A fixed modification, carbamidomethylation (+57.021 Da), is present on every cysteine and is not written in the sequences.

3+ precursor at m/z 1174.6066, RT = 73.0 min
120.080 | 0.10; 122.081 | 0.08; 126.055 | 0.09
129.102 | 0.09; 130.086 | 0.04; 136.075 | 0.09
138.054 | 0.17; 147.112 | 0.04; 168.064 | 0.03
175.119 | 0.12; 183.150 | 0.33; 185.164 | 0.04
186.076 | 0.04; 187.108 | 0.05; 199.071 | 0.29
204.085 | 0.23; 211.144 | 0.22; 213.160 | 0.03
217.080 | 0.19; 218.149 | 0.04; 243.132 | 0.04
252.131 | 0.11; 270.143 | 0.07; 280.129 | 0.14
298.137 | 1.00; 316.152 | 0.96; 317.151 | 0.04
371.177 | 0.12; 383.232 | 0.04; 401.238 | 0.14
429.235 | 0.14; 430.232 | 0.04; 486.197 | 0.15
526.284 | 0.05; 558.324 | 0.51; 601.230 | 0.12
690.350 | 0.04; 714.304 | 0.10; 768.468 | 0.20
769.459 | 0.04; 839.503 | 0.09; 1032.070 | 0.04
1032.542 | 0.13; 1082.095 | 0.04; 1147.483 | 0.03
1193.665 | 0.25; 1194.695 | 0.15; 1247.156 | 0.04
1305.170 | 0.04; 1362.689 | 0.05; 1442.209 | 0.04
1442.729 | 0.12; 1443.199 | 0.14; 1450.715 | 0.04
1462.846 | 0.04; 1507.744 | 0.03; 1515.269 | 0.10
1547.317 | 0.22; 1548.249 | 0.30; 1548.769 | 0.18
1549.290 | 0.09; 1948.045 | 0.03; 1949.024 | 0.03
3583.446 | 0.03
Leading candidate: ESVLPICDDIM(ox)AVDWIADRIPGTVAPLPGSVAK
Chance of being right: 90%
Monoisotopic mass: 3520.7946 Da
Precursor error: +1.0 ppm
Intensity explained: 62%
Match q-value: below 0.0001
Stretches of unproven order: E1-S2, C7-D9, I10-V13, D14-D18, R19-I20, P21-V24, P26-L27, P28-V31
Annotated peaks:
298.137	b3-H2O
316.152	b3
558.324	y6
183.150	int(LP-CO)
199.071	b2-H2O
1193.665	y13
211.144	int(LP)
1547.317	y29++
768.468	y8
217.080	b2
486.197	int(PICD)
401.238	a4
429.235	b4
601.230	int(PICDD)
129.102	y1-H2O
839.503	y9
187.108	int(SV)
526.284	b5
147.112	y1
185.164	int(VL-CO)
218.149	y2
130.086	y1-NH3
1247.156	y24++
1032.070	y20++
1462.846	y15
1442.209	y27++
213.160	int(VL)

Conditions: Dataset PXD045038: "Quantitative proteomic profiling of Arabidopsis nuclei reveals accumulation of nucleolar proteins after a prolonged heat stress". Taxonomy: Arabidopsis thaliana. Experimental condition: strain: Col-0; material: seedling nuclei; time: 15-day-old seedlings; medium: MS medium with 1% sucrose; extract: nuclear protein extract. Proteins were proteolysed with trypsin. Mass spectrometer: Q Exactive Plus.